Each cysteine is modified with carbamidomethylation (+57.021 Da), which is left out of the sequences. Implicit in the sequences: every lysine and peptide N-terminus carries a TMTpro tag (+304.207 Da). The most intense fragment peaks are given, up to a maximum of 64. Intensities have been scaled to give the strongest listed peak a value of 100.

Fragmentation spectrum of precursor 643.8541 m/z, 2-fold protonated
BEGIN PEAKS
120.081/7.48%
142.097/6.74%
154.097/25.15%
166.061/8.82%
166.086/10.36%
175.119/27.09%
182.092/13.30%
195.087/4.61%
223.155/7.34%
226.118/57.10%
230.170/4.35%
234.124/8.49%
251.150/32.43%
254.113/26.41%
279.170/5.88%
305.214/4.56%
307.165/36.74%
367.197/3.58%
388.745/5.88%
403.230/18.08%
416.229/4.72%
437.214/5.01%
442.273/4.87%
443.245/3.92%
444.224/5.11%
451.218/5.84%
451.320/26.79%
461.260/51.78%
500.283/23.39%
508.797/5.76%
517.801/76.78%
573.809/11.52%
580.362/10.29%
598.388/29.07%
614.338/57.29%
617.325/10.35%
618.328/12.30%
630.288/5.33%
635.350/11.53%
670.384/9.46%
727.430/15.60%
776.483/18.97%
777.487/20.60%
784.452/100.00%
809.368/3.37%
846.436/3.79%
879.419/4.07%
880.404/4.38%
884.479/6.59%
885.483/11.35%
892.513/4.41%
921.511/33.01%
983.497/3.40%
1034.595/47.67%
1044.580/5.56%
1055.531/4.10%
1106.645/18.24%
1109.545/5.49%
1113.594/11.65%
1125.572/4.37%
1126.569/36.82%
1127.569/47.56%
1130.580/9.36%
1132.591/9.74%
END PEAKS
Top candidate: HLDVDLDR (0.90)
Modifications: only the fixed ones
Calculated monoisotopic mass: 1285.6951 Da
Matched intensity: 7%
Bonds covered: 4 of 7
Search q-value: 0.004
Source protein: Brefeldin A-inhibited guanine nucleotide-exchange protein 2 (Arfgef2, A2A5R2)
Position in protein: 1509-1516
Species: Mus musculus
Neutral mass: 1285.694 Da
Peaks accounted for: 175.119 (y1), 403.230 (y3), 617.325 (y5), 442.273 (b1), 670.384 (b3), 884.479 (b5), 305.214 (whole tag)

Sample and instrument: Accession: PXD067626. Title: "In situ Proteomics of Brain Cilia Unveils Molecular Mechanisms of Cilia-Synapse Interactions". Source species: Mus musculus. Sample conditions: extract: streptavidin-enriched biotinylated proteins; fraction: fraction 2. Digestion protease: trypsin. The fragments were produced by HCD.